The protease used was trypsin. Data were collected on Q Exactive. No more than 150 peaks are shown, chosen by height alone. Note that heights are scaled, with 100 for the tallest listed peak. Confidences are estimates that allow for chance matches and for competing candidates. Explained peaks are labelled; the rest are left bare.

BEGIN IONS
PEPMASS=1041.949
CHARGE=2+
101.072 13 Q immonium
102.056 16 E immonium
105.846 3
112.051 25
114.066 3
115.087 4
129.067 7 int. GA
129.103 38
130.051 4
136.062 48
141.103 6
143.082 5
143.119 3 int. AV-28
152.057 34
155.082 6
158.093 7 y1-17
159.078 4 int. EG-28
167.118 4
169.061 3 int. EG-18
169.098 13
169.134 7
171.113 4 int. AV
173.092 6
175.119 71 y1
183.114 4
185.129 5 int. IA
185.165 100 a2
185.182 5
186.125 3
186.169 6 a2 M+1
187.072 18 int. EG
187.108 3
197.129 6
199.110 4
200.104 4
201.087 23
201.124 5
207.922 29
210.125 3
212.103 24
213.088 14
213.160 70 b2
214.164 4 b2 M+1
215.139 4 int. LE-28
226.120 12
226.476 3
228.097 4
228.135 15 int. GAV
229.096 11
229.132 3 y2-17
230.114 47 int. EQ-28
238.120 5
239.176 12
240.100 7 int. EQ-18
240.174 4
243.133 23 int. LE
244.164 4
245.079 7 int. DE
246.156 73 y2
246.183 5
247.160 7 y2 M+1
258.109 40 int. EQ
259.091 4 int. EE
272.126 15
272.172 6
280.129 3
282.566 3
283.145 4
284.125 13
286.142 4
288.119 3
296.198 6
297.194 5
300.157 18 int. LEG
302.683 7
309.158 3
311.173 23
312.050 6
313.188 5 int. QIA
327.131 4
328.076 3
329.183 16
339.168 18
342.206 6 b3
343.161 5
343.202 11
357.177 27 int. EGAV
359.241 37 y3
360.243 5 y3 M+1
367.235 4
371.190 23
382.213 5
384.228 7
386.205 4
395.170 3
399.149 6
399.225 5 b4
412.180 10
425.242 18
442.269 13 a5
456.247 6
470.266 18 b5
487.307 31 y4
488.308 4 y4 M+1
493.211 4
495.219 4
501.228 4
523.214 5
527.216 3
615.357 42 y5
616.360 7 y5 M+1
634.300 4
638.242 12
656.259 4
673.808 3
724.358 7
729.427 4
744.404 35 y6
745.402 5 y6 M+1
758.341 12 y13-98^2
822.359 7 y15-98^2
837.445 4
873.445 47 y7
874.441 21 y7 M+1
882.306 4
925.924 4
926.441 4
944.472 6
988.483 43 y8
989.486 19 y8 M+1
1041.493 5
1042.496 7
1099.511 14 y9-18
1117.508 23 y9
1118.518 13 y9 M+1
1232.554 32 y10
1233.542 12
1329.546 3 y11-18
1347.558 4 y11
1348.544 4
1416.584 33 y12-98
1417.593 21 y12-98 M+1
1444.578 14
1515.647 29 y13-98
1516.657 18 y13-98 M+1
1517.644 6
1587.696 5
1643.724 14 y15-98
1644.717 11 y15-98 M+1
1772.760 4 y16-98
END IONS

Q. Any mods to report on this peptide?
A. The answer is yes: phosphorylation on S7.

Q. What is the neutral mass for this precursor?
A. 2081.883 Da, obtained as 2 × (m/z − 1.00728).

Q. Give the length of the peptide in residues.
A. A total of 18 residues.

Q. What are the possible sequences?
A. VLEGAVS(ph)DDEDEEQQIAR
Probability correct: 99%
Not ruled out: nothing close

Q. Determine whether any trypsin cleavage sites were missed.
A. None.

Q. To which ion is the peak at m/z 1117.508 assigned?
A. At m/z 1117.508 the ion is y9, which denotes the last 9 residues (EDEEQQIAR), charge 1+.